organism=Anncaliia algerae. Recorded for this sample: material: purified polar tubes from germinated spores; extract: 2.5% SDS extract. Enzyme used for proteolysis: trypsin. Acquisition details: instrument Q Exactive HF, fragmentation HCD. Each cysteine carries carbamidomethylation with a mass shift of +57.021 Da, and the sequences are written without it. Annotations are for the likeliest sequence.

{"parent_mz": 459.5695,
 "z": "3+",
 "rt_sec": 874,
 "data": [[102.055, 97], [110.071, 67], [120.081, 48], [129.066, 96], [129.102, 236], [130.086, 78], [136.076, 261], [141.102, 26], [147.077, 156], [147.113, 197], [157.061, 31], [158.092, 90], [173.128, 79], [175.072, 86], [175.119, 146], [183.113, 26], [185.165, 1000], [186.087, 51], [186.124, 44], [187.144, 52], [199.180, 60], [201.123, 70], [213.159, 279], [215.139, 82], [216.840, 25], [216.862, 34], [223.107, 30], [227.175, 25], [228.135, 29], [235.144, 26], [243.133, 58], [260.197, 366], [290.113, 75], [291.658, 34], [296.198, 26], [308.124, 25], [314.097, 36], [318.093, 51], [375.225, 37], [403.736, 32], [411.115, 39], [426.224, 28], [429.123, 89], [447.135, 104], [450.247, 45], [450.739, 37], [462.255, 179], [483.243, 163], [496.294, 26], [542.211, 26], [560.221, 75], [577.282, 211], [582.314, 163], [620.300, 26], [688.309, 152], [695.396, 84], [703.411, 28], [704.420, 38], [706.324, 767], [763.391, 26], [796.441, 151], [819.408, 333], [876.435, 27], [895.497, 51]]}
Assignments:
| m/z | ion |
|---|---|
| 175.12 | y1 +R |
| 426.22 | y3 +HN |
| 483.24 | y4 +G |
| 582.31 | y5 +V |
| 291.66 | y5^2 |
| 695.40 | y6 +I |
| 796.44 | y7 +T |
| 175.07 | b2 +SS |
| 158.09 | y1-NH3 |
| 157.06 | b2-H2O |
| 147.08 | a2 |
| 290.11 | int(GSY-H2O) |
| 308.12 | int(GSY) |
| 110.07 | immonium H |
| 136.08 | immonium Y |
Proposed peptide: SSGSYVTIVGHNR
Probability correct: 0.99
Could also be: none
Elemental formula: C58H93N19O20; Precursor mass error: +1.6 ppm; Share of listed intensity explained: 22%; Bonds covered: 7 of 12; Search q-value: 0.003; Source protein: Large ribosomal subunit protein uL2 C-terminal domain-containing protein (H312_00732, A0A059F3H0); Protein's organism: Anncaliia algerae; Observed mass: 1375.687 Da; Residues the ladder does not order: G3-V6, H11-N12